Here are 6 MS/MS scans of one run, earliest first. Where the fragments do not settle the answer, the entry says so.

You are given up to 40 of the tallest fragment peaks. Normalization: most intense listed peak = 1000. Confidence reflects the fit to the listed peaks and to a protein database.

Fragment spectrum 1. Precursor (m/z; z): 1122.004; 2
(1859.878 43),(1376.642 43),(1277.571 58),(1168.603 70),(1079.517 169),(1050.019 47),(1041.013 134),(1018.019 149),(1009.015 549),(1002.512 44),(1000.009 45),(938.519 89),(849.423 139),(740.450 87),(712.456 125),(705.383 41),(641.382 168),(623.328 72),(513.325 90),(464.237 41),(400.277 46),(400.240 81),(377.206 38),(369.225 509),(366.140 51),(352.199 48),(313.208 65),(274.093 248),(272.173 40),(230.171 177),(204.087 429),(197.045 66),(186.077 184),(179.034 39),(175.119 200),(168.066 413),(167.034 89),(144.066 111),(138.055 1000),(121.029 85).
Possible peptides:
* (tmt)-M(ox)SLQVM(ox)DTEPEGQS(ph)PPR: 99%
Elemental formula: C86[13C]4H149N23[15N]O36PS2
Intensity explained: 32%
Residues the ladder does not order: L3-Q4, V5-S14
Fragment assignments:
y3	369.225
y1	175.119
intact tag	230.171
y10-H3PO4	1079.517
b4-CH4SO	641.382
y8-H3PO4	849.423
b3-CH4SO	513.325
b5-CH4SO	740.450
b2-CH4SO	400.240
y6-H3PO4	623.328
y3-NH3	352.199
b7-CH4SO	1002.512
b10-NH3	1376.642
b2	464.237
b4	705.383
y2	272.173
b1	377.206

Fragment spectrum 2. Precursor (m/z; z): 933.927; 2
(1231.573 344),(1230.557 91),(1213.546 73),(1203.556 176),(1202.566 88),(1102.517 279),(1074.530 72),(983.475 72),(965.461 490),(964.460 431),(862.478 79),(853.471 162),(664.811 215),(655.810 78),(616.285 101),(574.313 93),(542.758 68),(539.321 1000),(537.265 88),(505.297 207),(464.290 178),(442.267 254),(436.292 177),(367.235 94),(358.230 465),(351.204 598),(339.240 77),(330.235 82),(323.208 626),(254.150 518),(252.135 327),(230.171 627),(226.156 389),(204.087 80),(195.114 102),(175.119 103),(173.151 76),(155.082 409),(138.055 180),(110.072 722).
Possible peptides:
* (tmt)-QFS(ph)TSSDHEPPGVLG: 50%
* (tmt)-QFSTSS(ph)DHEPPGVLG: 15%
* (tmt)-QFSTS(ph)SDHEPPGVLG: 10%
* (tmt)-QFST(ph)SSDHEPPGVLG: 10%
Fragment assignments under the best match:
y6	539.321
immonium H	110.072
intact tag	230.171
internal PPGV	351.204
internal PGV	254.150
b7-H3PO4 iso1	965.461
b1	358.230
b7-H3PO4	964.460
internal PPG	252.135
y5	442.267
b2	505.297
internal PPGVL	464.290
internal PGVL	367.235
b3-H3PO4	574.313
b9-H3PO4	1230.557
a1	330.235

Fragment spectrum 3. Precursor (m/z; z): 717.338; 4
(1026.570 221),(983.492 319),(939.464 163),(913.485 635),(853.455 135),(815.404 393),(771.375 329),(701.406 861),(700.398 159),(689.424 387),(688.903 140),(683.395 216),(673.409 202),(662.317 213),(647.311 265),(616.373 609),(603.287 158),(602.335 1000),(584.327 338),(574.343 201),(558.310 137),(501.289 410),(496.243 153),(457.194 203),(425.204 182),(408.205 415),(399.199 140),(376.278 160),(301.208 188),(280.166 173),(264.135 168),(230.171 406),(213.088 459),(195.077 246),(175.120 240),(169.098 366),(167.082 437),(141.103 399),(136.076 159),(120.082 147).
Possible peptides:
* (tmt)-AAETVPDLPS(ph)PPTEAPAPASNTST(ph)R: 25%
* (tmt)-AAETVPDLPS(ph)PPTEAPAPAS(ph)NTSTR: 20%
* (tmt)-AAETVPDLPS(ph)PPTEAPAPASNT(ph)STR: 15%
* (tmt)-AAETVPDLPS(ph)PPTEAPAPASNTS(ph)TR: 15%
* another sequence or form: 25%
Fragment assignments under the best match:
b4	602.335
b5	701.406
b7	913.485
internal PD	213.088
y8-H3PO4^2	408.205
b3	501.289
intact tag	230.171
internal AP-CO	141.103
y8-H3PO4	815.404
internal AP	169.098
b4-H2O	584.327
y10-H3PO4	983.492
y6-H3PO4	647.311
y1	175.120
b8	1026.570
b5-H2O	683.395
y8^2	457.194
a5	673.409
a4	574.343
b1	301.208
internal PPTE	425.204
internal PPTEA	496.243

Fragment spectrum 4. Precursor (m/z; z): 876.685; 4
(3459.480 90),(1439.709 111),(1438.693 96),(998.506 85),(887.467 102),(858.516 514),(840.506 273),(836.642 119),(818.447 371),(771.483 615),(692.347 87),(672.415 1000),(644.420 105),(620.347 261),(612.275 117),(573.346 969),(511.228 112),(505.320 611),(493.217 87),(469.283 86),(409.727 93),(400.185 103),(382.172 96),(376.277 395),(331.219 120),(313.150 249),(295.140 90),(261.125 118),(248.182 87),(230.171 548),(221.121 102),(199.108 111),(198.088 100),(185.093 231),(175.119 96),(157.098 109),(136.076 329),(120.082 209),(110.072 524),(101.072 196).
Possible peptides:
* (tmt)-TLEVVSPSQSVTGSAGHTPYYQS(ph)PTDEK(tmt): 80%
* another sequence or form: 20%
Fragment assignments:
b4	672.415
b3	573.346
b5	771.483
y2	505.320
intact tag	230.171
immonium H	110.072
b6	858.516
y1	376.277
y5	818.447
immonium Y	136.076
b6-H2O	840.506
y3	620.347
internal PSQ	313.150
internal SP	185.093
immonium Q	101.072
b1	331.219
internal PY	261.125
internal TP	199.108
internal SP-CO	157.098
a4	644.420
internal SPSQ	400.185
y6-H3PO4	887.467
y5^2	409.727
internal PSQ-H2O	295.140

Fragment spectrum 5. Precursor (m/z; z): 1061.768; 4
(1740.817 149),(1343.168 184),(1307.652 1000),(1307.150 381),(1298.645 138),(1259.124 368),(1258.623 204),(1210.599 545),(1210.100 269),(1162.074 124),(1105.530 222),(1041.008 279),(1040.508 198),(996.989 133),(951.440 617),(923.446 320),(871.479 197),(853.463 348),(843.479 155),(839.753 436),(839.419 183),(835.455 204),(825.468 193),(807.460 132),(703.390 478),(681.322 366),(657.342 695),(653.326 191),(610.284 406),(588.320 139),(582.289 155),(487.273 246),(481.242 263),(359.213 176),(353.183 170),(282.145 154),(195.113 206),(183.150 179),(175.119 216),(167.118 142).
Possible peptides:
* (tmt)-EQTS(ph)PVPPSAQEAPPPLESPRPPGPPATSGC(cam)DLAGTWR: 90%
Elemental formula: C179[13C]4H285N49[15N]O62PS
Intensity explained: 75%
Residues the ladder does not order: S4-V6, P7-A13, P16-E18, P20-D32, L33-W37
Fragment assignments:
y25^2 iso1	1307.652
b4-H3PO4	657.342
b6	951.440
y23^2 iso1	1210.599
y6	703.390
y24^3 iso1	839.753
internal PPSAQE	610.284
y25^2	1307.150
y24^2 iso1	1259.124
b6-H3PO4	853.463
a6	923.446
y20^2 iso1	1041.008
y23^2	1210.100
internal PPSAQ	481.242
b2	487.273
y1	175.119
y24^2	1258.623
y20^2	1040.508
y24^3	839.419
b1	359.213
internal PPSA	353.183
internal PPS	282.145
b3	588.320
y25-NH3^2	1298.645
y19^2	996.989

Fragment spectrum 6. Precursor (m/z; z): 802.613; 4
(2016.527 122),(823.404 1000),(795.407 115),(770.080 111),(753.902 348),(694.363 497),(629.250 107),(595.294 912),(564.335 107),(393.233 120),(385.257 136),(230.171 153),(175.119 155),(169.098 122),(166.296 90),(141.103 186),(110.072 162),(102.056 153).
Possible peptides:
* (tmt)-YSDVEVPASVTGHSFASDGDSGTC(cam)S(ph)PLR: 35%
* (tmt)-YSDVEVPASVTGHSFASDGDS(ph)GTC(cam)SPLR: 10%
* another sequence or form: 55%
Fragment assignments under the best match:
b5	823.404
b3	595.294
b4	694.363
internal PA-CO	141.103
immonium H	110.072
y1	175.119
immonium E	102.056
intact tag	230.171
y3	385.257
internal PA	169.098
b1	393.233
a5	795.407

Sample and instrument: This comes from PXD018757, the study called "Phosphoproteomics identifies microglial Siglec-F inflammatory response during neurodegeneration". Source organism: Mus musculus. The digest was prepared with trypsin. The spectra were recorded with HCD fragmentation.